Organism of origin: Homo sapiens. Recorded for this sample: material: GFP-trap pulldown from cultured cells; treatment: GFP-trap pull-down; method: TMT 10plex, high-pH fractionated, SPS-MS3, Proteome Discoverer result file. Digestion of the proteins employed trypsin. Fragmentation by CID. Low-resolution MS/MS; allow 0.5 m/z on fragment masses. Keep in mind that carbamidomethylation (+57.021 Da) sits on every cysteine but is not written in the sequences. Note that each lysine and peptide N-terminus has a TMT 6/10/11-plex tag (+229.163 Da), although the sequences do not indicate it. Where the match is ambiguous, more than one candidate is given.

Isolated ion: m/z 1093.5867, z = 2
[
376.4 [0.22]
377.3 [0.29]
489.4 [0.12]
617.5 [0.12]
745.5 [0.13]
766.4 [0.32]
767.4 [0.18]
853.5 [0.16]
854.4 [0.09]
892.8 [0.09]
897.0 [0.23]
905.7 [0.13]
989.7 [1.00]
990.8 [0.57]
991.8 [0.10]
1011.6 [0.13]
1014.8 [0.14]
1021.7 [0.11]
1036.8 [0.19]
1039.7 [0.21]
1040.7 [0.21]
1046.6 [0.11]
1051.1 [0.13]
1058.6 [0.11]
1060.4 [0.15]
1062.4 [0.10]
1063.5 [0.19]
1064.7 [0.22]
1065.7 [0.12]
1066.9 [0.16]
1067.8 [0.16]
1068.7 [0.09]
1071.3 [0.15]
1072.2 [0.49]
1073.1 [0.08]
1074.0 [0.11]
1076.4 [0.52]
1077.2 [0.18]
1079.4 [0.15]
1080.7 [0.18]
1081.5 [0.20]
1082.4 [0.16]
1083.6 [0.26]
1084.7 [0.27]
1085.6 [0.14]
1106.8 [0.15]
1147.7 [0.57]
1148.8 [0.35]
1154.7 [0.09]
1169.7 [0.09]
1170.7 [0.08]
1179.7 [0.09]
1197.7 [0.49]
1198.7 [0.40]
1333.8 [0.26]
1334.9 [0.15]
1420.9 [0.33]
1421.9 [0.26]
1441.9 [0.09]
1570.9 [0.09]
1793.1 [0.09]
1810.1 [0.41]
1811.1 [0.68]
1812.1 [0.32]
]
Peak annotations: y1 = 376.4; y2 = 489.4; y3 = 617.5; y4 = 745.5; y5 = 892.8; y6 = 989.7; y8 = 1147.7; y9 = 1333.8; y10 = 1420.9; y13 = 1810.1; y13^2+ = 905.7; b1 = 377.3; b4 = 766.4; b5 = 853.5; b6 = 1039.7; b8 = 1197.7; b10 = 1441.9; b13 = 1811.1; b6-H2O = 1021.7; b8-H2O = 1179.7; a6 = 1011.6; a8 = 1169.7; p-H2O^2+ = 1084.7; b4 13C = 767.4; b5 13C = 854.4; y6 13C = 990.8; y8 13C = 1148.8; b8 13C = 1198.7; y9 13C = 1334.9; y10 13C = 1421.9; b13 13C = 1812.1
Possible sequences: {"FPYESWGTPFQQLK": "99%"}
Modified residues: only the fixed ones
Chemical formula: C100[13C]8H154N20[15N]2O26
Theoretical neutral mass: 2185.1614 Da
Matched intensity: 61%
Cleavages seen: 10 of 13
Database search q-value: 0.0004
From protein: Dual specificity mitogen-activated protein kinase kinase 3 (MAP2K3, P46734)
Location: 266-279
Organism: Homo sapiens